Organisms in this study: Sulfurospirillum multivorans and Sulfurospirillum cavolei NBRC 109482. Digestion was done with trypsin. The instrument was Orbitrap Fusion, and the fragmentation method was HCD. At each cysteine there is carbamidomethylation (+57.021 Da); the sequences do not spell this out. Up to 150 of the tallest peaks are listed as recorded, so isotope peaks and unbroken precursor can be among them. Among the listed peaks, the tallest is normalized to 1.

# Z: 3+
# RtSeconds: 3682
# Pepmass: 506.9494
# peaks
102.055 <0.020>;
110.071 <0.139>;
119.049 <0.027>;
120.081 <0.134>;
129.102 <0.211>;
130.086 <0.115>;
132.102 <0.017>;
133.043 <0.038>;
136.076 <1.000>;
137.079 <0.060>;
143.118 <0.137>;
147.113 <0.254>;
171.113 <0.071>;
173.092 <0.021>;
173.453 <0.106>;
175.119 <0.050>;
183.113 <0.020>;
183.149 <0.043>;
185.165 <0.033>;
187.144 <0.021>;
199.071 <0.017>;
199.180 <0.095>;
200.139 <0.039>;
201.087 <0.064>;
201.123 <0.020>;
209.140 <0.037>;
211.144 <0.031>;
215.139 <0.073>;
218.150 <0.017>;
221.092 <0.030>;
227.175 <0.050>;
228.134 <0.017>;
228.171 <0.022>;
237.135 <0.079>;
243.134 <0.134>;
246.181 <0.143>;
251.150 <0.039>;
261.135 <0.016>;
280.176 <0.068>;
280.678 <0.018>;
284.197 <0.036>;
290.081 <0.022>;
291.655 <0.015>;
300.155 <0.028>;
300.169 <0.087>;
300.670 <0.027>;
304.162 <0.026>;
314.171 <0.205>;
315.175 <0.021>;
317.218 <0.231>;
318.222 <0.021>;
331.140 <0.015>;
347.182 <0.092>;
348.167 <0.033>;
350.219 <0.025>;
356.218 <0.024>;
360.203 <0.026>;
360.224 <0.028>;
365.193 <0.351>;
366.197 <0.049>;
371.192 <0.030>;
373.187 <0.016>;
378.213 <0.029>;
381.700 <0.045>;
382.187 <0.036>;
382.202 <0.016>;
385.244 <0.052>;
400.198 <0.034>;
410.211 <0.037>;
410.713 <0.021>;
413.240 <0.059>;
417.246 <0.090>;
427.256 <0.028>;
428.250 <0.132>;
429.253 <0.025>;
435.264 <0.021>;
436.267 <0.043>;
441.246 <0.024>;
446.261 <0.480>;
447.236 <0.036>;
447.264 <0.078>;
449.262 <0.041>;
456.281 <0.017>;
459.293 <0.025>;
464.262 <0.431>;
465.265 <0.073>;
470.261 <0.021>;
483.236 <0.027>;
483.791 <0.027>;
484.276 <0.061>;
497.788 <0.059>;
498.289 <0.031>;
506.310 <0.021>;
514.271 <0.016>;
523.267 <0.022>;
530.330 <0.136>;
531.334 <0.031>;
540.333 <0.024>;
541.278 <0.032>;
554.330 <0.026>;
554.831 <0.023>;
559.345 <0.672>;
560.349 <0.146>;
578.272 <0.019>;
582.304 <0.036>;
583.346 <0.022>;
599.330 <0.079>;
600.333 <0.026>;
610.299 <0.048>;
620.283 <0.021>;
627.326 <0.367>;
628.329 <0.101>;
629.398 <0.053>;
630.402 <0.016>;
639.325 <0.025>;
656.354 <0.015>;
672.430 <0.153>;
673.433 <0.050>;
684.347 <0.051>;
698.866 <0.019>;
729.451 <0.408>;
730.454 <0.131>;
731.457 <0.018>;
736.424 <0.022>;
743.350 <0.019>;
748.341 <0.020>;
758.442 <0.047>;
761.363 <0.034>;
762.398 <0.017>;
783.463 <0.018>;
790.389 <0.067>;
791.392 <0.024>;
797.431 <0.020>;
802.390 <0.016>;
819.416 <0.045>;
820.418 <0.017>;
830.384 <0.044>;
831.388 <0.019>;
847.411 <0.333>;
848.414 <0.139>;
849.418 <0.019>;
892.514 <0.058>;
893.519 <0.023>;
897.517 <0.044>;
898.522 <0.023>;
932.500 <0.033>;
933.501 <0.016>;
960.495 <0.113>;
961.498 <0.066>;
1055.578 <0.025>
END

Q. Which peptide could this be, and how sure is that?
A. NLHVYYGLIEAVK 99%

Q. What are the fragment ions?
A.
immonium E: 102.055
immonium H: 110.071
y1-H2O+: 129.102
y1-NH3+: 130.086
immonium Y: 136.076
immonium Y 13C: 137.079
internal GL-CO: 143.118
y1+: 147.113
internal GL: 171.113
internal EA-CO: 173.092
internal LI-CO: 199.180
a2+: 200.139
internal EA: 201.087
internal HV-CO: 209.140
internal IE-CO: 215.139
internal YG: 221.092
internal LI: 227.175
b2+: 228.134
y2-H2O+: 228.171
internal HV: 237.135
internal IE: 243.134
y2+: 246.181
internal LH: 251.150
y5++: 280.176
y5++ 13C: 280.678
internal GLI: 284.197
internal EAV: 300.155
internal IEA: 314.171
internal IEA 13C: 315.175
y3+: 317.218
y3+ 13C: 318.222
b3-H2O+: 347.182
b3-NH3+: 348.167
internal LHV: 350.219
internal LIE: 356.218
b3+: 365.193
b3+ 13C: 366.197
internal HVY: 400.198
internal GLIE: 413.240
internal LIEA: 427.256
y4-H2O+: 428.250
y4-H2O+ 13C: 429.253
a4+: 436.267
y4+: 446.261
b4-NH3+: 447.236
y4+ 13C: 447.264
b4+: 464.262
b4+ 13C: 465.265
y5+: 559.345
y5+ 13C: 560.349
a5+: 599.330
a5+ 13C: 600.333
b5-NH3+: 610.299
b5+: 627.326
b5+ 13C: 628.329
y6+: 672.430
y6+ 13C: 673.433
y7+: 729.451
y7+ 13C: 730.454
y7+ 13C2: 731.457
a6+: 762.398
b6+: 790.389
b6+ 13C: 791.392
a7+: 819.416
a7+ 13C: 820.418
b7-NH3+: 830.384
b7-NH3+ 13C: 831.388
b7+: 847.411
b7+ 13C: 848.414
b7+ 13C2: 849.418
y8+: 892.514
y8+ 13C: 893.519
a8+: 932.500
a8+ 13C: 933.501
b8+: 960.495
b8+ 13C: 961.498
y9+: 1055.578

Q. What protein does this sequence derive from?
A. ABC transporter ATP-binding protein (CFH80_06210, A0A2D3W4A0, Sulfurospirillum cavolei), residues 6 to 18 (shared; other genes: 1).

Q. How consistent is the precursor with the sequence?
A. We calculate m/z 506.9487, so the error is +1.4 ppm.

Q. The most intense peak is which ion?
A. m/z 136.076 represents immonium Y, namely the immonium ion of tyrosine.